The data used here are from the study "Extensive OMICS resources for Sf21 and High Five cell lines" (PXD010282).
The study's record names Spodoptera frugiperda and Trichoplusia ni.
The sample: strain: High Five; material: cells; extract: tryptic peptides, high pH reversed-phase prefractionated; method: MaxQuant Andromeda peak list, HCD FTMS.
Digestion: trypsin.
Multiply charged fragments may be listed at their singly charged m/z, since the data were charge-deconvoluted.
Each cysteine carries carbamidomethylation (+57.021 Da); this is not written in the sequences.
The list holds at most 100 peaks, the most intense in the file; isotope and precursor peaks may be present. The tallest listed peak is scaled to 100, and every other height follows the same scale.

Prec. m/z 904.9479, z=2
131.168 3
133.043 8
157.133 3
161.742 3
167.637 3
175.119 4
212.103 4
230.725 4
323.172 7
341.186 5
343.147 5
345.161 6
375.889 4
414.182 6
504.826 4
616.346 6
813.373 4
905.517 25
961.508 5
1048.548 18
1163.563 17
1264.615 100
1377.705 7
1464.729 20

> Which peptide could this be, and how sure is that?
ALCSITDSTMLQAIER - 99%

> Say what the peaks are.
* 1264.615 = y11
* 1464.729 = y13
* 1048.548 = y9
* 1163.563 = y10
* 133.043 = imm C(cam)
* 1377.705 = y12
* 345.161 = b3
* 616.346 = y5
* 414.182 = b4-H2O
* 961.508 = y8
* 175.119 = y1
* 157.133 = a2

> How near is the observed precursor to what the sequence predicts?
The calculated m/z equals 904.9477; accordingly, the error equals +0.2 ppm.

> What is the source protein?
Coatomer subunit gamma (LOC118280356, A0A2H1WIN6, Spodoptera frugiperda), residues 127 to 142 (not unique: other genes encoding it, 1).